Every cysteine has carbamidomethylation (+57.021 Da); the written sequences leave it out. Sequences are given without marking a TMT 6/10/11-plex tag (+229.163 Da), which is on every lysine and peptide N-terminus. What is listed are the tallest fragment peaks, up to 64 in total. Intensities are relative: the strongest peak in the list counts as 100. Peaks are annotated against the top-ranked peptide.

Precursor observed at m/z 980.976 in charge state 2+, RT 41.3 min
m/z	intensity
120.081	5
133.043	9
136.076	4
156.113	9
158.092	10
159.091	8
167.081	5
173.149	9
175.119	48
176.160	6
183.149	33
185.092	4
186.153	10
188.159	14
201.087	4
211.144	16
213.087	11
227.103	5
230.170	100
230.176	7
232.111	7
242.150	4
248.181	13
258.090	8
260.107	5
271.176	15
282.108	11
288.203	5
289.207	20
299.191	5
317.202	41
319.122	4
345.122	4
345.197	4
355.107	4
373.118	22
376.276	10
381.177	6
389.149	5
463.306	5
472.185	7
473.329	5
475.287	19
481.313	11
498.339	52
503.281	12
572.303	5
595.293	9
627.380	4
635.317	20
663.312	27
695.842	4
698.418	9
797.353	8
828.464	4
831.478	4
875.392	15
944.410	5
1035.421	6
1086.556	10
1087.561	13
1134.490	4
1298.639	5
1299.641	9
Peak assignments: y1+ (175.119); y2+ (288.203); y4+ (498.339); y5+ (627.380); y6+ (698.418); y9+ (1086.556); y11+ (1298.639); b1+ (317.202); b2+ (503.281); b3+ (663.312); b5+ (875.392); b6+ (1035.421); b7+ (1134.490); y1-NH3+ (158.092); y2-NH3+ (271.176); y4-NH3+ (481.313); a1+ (289.207); a2+ (475.287); a3+ (635.317); int. PI-CO (183.149); int. PD-CO (185.092); int. EA (201.087); int. PI (211.144); int. PD (213.087); int. EP (227.103); int. CV-CO (232.111); int. CP (258.090); int. CV (260.107); int. CPD (373.118); int. CVE (389.149); int. PDCV (472.185); imm. C(cam) (133.043); imm. W (159.091); tag ion (230.170); y9+ 13C (1087.561)
Best hit: SWCPDCVEAEPIIR
Estimated confidence: 0.99
Other contenders: none in contention
Mods: only the fixed ones
Chemical formula: C82[13C]4H134N21[15N]O26S2
Calculated mass: 1959.9386 Da
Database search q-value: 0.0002
Observed mass: 1959.937 Da
Order taken from the database: P4-D5, P11-I12

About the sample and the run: The sample originates from Rattus norvegicus. Recorded for this sample: material: whole brain. Digestion enzyme: trypsin. Instrument and fragmentation method: Orbitrap Fusion, HCD.